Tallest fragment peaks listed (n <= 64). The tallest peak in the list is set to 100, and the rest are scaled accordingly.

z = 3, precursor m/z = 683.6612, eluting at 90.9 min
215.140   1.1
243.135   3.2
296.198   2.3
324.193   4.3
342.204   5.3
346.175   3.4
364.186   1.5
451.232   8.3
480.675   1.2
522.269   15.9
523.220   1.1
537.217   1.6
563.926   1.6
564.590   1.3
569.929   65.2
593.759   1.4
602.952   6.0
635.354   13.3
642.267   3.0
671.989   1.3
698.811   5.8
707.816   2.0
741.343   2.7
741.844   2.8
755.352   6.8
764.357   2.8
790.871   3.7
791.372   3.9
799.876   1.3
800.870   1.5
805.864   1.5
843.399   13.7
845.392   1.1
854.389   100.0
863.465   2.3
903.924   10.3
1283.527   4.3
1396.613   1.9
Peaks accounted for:
mz,ion
451.232,y(3)
522.269,y(4)
635.354,y(5)
863.465,y(7)
805.864,y(13)++
854.389,y(14)++
569.929,y(14)+++
903.924,y(15)++
602.952,y(15)+++
243.135,b(2)
342.204,b(3)
845.392,y(14)-H2O++
324.193,b(3)-H2O
1283.527,b(11)-H2O
1396.613,b(12)-H2O
215.140,a(2)
Call: ELVPESQAYM[Oxidation]DLLAFER plus a sodium ion in place of a proton (+21.982 Da), site not determined (weak)
Measured neutral mass: 2047.962 Da

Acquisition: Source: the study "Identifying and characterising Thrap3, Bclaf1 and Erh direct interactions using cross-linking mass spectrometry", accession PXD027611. The sample was taken from Mus musculus. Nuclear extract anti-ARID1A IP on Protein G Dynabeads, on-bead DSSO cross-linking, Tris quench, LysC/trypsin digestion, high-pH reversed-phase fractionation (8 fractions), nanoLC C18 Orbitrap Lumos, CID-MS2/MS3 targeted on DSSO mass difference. The sample: strain: mouse embryonic stem cells; material: nuclear extract; treatment: DSSO cross-linking; extract: anti-ARID1A immunoprecipitation, high-pH reversed-phase fractionated. For digestion, trypsin was used. For these measurements the instrument was Orbitrap Fusion Lumos and fragmentation was done by CID.